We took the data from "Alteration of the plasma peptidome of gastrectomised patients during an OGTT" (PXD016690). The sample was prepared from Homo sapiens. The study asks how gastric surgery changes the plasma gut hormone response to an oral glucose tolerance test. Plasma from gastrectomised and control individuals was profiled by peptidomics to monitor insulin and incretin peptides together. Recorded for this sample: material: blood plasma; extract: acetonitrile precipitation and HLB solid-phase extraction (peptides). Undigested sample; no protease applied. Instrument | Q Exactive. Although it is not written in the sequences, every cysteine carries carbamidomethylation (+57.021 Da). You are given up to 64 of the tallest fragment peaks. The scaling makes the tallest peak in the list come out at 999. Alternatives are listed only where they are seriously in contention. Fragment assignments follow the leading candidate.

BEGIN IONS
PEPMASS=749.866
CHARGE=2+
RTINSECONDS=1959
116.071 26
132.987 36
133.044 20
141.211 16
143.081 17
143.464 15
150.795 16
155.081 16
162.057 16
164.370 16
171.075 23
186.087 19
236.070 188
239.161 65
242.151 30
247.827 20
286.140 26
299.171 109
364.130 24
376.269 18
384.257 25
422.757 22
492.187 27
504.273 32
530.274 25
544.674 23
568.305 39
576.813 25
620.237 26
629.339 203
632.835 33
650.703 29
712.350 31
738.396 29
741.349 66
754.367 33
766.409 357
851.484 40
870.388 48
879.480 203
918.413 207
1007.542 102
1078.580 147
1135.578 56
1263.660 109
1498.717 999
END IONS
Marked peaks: 236.070 = y2, 364.130 = y3, 492.187 = y5, 620.237 = y6, 870.388 = y8, 530.274 = b4, 629.339 = b5, 766.409 = b6, 879.480 = b7, 1007.542 = b8, 504.273 = b8(2+), 1078.580 = b9, 568.305 = b10(2+), 1263.660 = b11, 712.350 = b12(2+), 851.484 = a7, 741.349 = p-17(2+), 1498.717 = p, 186.087 = int GQ, 242.151 = int IQ, 133.044 = imm C(cam)
Putative peptide: MREIVHIQAGQCG, tentative / MREIVHLQAGQCG, tentative